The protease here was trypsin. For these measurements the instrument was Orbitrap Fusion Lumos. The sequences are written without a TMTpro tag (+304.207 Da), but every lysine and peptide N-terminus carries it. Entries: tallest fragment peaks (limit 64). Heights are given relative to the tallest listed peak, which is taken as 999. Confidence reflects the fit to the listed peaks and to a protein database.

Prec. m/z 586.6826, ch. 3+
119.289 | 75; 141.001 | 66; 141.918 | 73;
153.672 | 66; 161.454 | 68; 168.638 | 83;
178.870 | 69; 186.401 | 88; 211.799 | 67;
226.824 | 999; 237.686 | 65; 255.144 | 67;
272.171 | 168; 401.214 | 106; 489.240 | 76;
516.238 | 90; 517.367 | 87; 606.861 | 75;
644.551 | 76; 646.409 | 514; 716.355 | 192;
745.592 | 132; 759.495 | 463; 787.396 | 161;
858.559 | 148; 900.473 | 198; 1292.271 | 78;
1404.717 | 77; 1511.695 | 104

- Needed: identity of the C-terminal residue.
  Arginine, written R.

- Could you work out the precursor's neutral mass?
  The calculation (m/z − 1.00728) × 3 returns 1757.026 Da.

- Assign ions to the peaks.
  y2 272.171, y3 401.214, y4 516.238, y6 716.355, y7 787.396, y8 900.473, b2 517.367, b3 646.409, b4 759.495, b5 858.559, y2-NH3 255.144

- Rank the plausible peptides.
  VLEIVLASLDEPR
Reliability: almost certain

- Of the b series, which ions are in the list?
  b2, b3, b4 and b5.

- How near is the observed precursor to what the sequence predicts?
  The calculated value is m/z 586.6826, and the resulting error is 0.0 ppm.

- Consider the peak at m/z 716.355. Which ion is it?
  The peak at m/z 716.355 belongs to y6, i.e. the last 6 residues (SLDEPR), charge 1+.